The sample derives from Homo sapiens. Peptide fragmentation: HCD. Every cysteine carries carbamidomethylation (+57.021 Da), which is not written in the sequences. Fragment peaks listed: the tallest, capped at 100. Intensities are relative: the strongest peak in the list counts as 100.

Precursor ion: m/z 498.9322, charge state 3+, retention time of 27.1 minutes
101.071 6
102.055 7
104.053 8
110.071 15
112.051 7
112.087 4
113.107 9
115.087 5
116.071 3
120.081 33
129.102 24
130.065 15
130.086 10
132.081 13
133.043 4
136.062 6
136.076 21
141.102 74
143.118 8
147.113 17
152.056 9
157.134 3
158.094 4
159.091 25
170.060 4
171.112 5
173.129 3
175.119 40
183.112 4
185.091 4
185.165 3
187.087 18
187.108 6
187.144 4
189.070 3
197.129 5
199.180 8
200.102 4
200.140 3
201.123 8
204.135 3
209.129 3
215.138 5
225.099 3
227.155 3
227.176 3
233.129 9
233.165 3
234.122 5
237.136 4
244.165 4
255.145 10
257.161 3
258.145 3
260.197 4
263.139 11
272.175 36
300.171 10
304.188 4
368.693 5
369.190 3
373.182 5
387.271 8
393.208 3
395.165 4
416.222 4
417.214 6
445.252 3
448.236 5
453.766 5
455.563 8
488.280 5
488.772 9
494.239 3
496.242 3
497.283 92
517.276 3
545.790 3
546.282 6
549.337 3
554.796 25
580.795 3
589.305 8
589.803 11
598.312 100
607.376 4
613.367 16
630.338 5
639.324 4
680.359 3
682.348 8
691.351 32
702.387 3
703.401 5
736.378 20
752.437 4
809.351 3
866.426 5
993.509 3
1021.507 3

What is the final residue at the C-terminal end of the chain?
R, arginine.

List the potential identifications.
1. LWSN[+0.9840]SHRPELVR (99%)

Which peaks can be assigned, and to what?
y1 = 175.119, y3 = 387.271, y5 = 613.367, y7 2+ = 453.766, y8 2+ = 497.283, y9 2+ = 554.796, y10 2+ = 598.312, y11 2+ = 691.351, b2 = 300.171, y1-NH3 = 158.094, y2-NH3 = 257.161, y6-NH3 = 752.437, y7-NH3 2+ = 445.252, y8-H2O 2+ = 488.280, y8-NH3 2+ = 488.772, y9-H2O 2+ = 545.790, y9-NH3 2+ = 546.282, y10-H2O 2+ = 589.305, y10-NH3 2+ = 589.803, y11-H2O 2+ = 682.348, b3-H2O = 369.190, a2 = 272.175, internal SH = 225.099, E immonium = 102.055, H immonium = 110.071, R-NH3 immonium = 112.087, W immonium = 159.091

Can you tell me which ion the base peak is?
Ion: y10 2+. m/z: 598.312. Corresponds to the last 10 residues (SNSHRPELVR), charge 2+.

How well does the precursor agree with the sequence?
Computed m/z 498.9319, giving +0.6 ppm error.